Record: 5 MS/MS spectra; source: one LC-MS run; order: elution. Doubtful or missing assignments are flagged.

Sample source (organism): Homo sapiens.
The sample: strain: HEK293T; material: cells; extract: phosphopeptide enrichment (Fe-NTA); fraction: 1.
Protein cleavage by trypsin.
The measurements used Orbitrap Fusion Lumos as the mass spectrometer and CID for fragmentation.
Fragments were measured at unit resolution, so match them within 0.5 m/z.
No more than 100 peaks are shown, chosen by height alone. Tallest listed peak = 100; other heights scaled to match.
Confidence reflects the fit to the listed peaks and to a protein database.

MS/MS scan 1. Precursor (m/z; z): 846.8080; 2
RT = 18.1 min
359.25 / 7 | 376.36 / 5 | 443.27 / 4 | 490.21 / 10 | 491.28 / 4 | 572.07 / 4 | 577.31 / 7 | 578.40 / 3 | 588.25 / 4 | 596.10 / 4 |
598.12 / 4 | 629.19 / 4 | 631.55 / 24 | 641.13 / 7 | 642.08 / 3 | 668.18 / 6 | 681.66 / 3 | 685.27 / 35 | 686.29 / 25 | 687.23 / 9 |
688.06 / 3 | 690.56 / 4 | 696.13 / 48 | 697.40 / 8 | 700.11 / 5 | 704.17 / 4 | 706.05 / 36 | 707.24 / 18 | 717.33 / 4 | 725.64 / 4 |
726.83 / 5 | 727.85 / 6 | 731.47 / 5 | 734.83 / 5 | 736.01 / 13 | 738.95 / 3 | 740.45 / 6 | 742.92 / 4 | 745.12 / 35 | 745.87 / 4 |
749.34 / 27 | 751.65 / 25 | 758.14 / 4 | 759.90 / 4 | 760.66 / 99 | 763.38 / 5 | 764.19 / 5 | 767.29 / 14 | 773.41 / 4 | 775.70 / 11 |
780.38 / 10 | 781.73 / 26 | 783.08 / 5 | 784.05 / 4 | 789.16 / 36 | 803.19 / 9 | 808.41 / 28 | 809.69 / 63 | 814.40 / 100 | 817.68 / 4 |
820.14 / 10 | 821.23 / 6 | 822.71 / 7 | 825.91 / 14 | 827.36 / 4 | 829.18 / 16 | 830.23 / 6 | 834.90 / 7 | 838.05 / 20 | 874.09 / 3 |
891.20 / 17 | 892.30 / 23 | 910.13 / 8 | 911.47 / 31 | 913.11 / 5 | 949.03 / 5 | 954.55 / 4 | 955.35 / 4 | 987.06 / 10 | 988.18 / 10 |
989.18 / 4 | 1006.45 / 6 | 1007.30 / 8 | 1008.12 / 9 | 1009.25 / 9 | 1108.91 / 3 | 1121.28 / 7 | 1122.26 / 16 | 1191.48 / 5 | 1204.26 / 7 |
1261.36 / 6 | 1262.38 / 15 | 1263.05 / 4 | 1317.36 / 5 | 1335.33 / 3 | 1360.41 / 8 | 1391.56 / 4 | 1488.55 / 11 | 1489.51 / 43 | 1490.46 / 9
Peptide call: (+229.16)-MESEGGADDS(+79.97)AEEG [90%]
Molecular formula: C59[13C]4H99N15[15N]O34PS; Share of listed intensity explained: 13%; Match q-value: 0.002
Ions assigned:
490.21: b2
572.07: y5
577.31: b3
578.40: b3 isotope
704.17: y7-H3PO4
706.05: b4
707.24: b4 isotope
763.38: b5
820.14: b6
821.23: b6 isotope
838.05: parent-H2O++
891.20: b7
987.06: y10
1006.45: b8
1488.55: b12

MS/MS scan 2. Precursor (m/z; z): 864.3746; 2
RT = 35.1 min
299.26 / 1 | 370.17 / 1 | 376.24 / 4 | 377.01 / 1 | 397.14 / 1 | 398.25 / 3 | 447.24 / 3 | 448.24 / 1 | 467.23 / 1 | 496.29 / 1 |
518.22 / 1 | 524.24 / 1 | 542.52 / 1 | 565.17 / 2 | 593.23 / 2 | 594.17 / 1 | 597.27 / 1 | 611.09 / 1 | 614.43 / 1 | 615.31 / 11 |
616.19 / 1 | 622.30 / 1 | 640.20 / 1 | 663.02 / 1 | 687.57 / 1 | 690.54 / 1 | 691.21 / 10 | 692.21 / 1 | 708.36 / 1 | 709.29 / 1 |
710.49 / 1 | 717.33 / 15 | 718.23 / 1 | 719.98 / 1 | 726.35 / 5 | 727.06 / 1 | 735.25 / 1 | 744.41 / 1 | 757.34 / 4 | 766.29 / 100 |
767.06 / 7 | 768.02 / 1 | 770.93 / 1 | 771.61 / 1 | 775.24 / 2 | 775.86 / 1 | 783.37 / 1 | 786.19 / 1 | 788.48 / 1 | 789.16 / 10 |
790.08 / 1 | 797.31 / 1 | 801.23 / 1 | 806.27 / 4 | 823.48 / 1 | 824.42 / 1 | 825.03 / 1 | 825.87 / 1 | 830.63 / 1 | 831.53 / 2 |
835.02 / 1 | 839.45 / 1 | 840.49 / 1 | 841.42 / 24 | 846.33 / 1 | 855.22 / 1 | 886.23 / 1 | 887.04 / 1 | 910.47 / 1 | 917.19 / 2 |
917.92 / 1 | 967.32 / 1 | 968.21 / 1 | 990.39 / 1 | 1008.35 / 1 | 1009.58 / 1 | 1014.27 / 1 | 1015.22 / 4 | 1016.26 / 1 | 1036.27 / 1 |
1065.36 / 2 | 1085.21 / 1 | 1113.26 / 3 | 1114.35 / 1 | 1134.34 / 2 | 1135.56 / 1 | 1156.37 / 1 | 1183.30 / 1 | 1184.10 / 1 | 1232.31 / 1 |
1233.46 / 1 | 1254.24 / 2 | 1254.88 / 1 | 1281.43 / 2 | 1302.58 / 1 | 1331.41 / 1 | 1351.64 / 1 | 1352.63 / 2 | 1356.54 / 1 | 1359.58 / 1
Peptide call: (+229.16)-S(+79.97)VS(+79.97)GS(+79.97)PEPAAK(+229.16) [98%]
Molecular formula: C59[13C]8H115N14[15N]2O30P3; Share of listed intensity explained: 28%; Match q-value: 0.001
Ions assigned:
376.24: y1
398.25: b2-H3PO4
447.24: y2
448.24: y2 isotope
565.17: b3-H3PO4
615.31: y4
616.19: y4 isotope
726.35: y5-H2O
789.16: b5-H3PO4
790.08: b5-H3PO4 isotope
841.42: y6
886.23: b6-H3PO4
1015.22: b7-H3PO4
1016.26: b7-H3PO4 isotope
1113.26: b7
1114.35: b7 isotope

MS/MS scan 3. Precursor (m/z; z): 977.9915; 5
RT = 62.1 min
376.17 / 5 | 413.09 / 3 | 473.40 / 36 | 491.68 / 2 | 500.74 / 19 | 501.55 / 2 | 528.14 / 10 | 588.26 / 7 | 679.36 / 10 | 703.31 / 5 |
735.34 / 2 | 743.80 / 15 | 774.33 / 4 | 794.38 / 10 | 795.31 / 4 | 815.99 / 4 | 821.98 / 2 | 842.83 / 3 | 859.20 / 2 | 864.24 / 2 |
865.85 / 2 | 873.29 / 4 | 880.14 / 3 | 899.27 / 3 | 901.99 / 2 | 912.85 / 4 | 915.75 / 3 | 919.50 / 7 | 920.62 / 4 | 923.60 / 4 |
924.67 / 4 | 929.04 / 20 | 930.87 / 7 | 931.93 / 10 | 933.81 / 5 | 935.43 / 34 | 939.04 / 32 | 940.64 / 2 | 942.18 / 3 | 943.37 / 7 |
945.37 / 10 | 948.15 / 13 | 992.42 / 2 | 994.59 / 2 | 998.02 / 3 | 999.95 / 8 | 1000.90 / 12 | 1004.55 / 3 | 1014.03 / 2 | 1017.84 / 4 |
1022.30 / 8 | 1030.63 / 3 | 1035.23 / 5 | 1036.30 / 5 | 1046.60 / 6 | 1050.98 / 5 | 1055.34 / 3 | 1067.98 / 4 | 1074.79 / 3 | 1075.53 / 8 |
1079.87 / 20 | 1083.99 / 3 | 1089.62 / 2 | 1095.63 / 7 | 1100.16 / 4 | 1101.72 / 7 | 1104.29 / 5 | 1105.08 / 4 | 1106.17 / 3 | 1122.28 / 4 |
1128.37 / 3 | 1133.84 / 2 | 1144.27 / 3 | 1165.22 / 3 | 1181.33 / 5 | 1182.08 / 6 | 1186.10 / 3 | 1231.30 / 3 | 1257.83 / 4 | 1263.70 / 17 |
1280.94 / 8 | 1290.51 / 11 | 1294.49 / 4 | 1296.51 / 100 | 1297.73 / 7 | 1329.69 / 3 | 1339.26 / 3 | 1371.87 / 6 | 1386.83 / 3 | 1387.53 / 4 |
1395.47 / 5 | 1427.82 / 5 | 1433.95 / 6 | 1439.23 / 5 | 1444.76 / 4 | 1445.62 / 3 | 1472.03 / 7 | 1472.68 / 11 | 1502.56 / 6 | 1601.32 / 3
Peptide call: (+229.16)-LGGDEDGYEEEEDENS(+79.97)RQS(+79.97)EDDDS(+79.97)ETEK(+229.16)PEADDPK(+229.16) [65%]; or (+229.16)-LGGDEDGYEEEEDENS(+79.97)RQS(+79.97)EDDDSET(+79.97)EK(+229.16)PEADDPK(+229.16) [10%]
Ions assigned, taking the likeliest candidate:
473.40: y2
500.74: y7++
588.26: y3
679.36: y8++
774.33: y5
794.38: y10++
1079.87: y23-H3PO4+++
1280.94: b20-H3PO4++
1294.49: b10
1296.51: b28+++
1329.69: b20++

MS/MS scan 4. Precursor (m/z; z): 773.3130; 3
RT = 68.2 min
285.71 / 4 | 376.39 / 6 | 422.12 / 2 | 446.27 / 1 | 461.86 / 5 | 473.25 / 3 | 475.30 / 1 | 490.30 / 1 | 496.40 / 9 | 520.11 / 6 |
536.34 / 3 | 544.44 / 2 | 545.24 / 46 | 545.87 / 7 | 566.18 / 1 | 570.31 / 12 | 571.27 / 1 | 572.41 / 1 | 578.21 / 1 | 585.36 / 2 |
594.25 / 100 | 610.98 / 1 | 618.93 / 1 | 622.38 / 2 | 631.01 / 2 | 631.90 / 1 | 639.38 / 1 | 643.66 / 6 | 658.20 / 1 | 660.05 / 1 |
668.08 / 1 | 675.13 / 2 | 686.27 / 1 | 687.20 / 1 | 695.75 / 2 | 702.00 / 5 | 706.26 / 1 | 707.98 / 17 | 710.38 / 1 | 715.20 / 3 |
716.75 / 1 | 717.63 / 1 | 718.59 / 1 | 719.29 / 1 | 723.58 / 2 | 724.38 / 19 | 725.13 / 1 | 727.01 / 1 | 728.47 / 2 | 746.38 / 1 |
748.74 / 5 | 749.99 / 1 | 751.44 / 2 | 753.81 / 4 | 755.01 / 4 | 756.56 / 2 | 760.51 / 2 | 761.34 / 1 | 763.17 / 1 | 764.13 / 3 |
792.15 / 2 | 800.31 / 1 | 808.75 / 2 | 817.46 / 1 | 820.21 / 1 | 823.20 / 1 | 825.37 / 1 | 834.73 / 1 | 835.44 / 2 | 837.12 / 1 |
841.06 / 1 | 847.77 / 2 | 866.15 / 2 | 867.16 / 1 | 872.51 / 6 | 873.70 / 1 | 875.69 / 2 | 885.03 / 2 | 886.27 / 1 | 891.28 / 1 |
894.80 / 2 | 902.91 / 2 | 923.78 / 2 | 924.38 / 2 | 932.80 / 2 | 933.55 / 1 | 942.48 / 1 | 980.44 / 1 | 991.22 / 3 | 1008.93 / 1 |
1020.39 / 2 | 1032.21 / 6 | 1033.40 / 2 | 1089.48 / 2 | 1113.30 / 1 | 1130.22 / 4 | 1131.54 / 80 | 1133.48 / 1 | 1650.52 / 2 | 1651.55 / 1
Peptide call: (+229.16)-T(+79.97)DDEDFVPS(+79.97)DAS(+79.97)PPK(+229.16) [60%]
Ions assigned:
285.71: y3++
376.39: y1
473.25: y2
496.40: y7-H3PO4++
545.24: y8-H3PO4++ or y7++
570.31: y3
571.27: y3 isotope
594.25: y8++
643.66: y9++
847.77: y13-H3PO4++
1032.21: b6
1089.48: y8-H3PO4
1131.54: b7
1650.52: b12-H3PO4
1651.55: b12-H3PO4 isotope

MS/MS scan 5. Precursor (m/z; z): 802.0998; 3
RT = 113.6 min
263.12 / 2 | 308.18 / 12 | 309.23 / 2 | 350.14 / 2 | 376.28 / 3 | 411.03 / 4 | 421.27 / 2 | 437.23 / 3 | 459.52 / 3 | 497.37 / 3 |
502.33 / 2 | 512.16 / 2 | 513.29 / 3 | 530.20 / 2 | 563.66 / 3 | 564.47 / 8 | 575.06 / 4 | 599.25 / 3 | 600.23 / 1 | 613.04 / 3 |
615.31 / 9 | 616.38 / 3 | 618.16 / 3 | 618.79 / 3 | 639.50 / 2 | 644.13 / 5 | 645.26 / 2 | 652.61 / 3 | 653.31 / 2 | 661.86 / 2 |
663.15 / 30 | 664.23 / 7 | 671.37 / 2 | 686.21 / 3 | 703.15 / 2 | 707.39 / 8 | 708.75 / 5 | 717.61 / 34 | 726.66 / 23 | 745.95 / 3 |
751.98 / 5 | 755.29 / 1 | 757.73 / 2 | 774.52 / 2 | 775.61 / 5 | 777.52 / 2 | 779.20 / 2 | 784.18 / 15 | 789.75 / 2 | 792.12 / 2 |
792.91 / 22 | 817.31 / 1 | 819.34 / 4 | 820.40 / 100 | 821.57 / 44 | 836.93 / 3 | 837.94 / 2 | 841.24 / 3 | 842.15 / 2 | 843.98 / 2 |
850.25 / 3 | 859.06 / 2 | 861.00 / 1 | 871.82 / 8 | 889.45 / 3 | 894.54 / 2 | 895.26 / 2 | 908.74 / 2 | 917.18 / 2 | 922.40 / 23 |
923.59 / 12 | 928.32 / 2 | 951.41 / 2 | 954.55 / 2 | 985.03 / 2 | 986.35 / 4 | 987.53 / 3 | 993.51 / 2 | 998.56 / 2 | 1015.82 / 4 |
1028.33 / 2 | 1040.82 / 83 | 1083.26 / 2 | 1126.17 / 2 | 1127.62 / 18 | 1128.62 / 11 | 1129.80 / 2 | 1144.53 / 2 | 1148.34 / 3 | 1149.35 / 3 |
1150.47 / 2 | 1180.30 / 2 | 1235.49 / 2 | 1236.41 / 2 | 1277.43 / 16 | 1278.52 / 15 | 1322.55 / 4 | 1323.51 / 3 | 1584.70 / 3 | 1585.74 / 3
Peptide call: (+229.16)-APVPLLPPLPPPPPEPESSED [99%]
Molecular formula: C109[13C]4H175N22[15N]O34; Share of listed intensity explained: 43%
Ions assigned:
497.37: b3
564.47: b9++
613.04: b10++
663.15: y6
664.23: y6 isotope
707.39: b5
792.91: y15++
820.40: b6
821.57: b6 isotope
986.35: y9
987.53: y9 isotope
1083.26: y10
1127.62: b9
1128.62: b9 isotope
1277.43: y12
1278.52: y12 isotope
1584.70: y15